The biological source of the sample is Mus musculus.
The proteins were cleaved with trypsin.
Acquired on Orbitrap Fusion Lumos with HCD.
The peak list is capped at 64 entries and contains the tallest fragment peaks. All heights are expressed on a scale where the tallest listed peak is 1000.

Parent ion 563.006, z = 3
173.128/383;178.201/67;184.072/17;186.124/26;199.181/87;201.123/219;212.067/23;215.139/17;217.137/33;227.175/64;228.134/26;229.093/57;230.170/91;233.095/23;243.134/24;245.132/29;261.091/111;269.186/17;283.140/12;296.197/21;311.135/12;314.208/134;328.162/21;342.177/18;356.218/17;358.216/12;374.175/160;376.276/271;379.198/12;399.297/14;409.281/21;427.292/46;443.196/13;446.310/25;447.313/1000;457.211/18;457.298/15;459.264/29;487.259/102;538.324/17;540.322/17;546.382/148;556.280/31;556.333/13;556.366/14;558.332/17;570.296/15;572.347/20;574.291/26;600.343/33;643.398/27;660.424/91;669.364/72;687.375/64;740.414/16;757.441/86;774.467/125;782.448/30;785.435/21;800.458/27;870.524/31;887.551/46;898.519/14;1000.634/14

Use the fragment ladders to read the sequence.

Precursor at m/z 563.006 and 3+, hence neutral mass 1685.996 Da.

The y ions, taken from the C-terminus, build up from water plus a proton (19.018):
y1 376.276: +357.258 = K(+229.16)
y2 447.313: +71.037 = A
y3 546.382: +99.069 = V
y4 660.424: +114.042 = N
y5 774.467: +114.043 = N
y6 887.551: +113.084 = L/I
y7 1000.634: +113.083 = L/I
MH+ - last y ion: 686.37 = a gap, not read here

The b ladder begins at 1.007 (a proton) and is read from the N-terminus:
b2 201.123: +200.116 = a gap, perhaps L/I + S, or T + V
b3 314.208: +113.085 = L/I
b4 427.292: +113.084 = L/I
b5 558.332: +131.040 = M
b6 687.375: +129.043 = E
b7 800.458: +113.083 = L/I

The steps fix <200.116>LLMELLNNVAK[+229.1629], where a mass stands for residues that they leave open. Mass does not tell L from I, so L stands for either.

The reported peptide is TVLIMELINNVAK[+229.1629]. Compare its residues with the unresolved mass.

Gap 200.116 -> TV (200.116)
Total: 1685.995 Da calculated, 1685.996 Da from the precursor.

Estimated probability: 99%
Interpreted peaks: 376.28 -> y1, 447.31 -> y2, 546.38 -> y3, 660.42 -> y4, 774.47 -> y5, 887.55 -> y6, 1000.63 -> y7, 201.12 -> b2, 314.21 -> b3, 427.29 -> b4, 558.33 -> b5, 687.38 -> b6, 800.46 -> b7, 643.40 -> y4-17, 757.44 -> y5-17, 870.52 -> y6-17, 556.33 -> y8-18(2+), 296.20 -> b3-18, 409.28 -> b4-18, 540.32 -> b5-18, 669.36 -> b6-18, 782.45 -> b7-18, 173.13 -> a2, 399.30 -> a4, 199.18 -> LI-28 internal, 215.14 -> EL-28 internal, 217.14 -> IM-28 internal, 227.18 -> LI internal, 228.13 -> IN internal, 229.09 -> NN internal, 233.10 -> ME-28 internal, 243.13 -> EL internal, 245.13 -> IM internal, 261.09 -> ME internal, 328.16 -> NNV internal, 342.18 -> INN internal, 356.22 -> ELI internal, 358.22 -> LIM internal, 374.18 -> IME internal, 487.26 -> LIME internal, 230.17 -> tag ion